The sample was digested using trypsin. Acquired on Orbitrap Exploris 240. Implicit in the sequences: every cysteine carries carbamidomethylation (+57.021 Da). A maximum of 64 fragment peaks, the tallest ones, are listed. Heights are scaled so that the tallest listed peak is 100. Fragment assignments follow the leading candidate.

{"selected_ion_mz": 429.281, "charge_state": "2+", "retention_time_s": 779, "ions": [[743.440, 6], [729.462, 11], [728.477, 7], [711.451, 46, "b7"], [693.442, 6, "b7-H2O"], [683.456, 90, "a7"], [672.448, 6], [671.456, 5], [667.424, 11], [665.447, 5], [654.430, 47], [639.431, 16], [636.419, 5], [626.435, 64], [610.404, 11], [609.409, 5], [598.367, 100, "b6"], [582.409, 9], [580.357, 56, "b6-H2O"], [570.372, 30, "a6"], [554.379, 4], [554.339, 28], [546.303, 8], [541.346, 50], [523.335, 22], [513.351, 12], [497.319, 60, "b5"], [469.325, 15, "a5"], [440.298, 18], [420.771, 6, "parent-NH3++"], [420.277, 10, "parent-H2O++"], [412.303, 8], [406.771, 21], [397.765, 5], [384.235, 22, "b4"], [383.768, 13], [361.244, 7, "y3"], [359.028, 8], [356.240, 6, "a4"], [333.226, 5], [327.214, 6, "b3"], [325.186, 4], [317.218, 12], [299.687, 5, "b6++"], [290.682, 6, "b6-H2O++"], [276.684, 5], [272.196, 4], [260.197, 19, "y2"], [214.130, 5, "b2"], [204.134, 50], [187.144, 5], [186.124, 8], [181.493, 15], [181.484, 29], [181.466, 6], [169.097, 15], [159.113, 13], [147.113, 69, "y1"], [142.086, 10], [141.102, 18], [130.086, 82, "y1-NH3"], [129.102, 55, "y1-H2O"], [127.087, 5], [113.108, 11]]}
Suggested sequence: RGLGLTLK
How sure: 98%
Modifications: none; Calculated mass: 856.5494 Da; Bond coverage: 6 of 7; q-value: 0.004; Measured neutral mass: 856.547 Da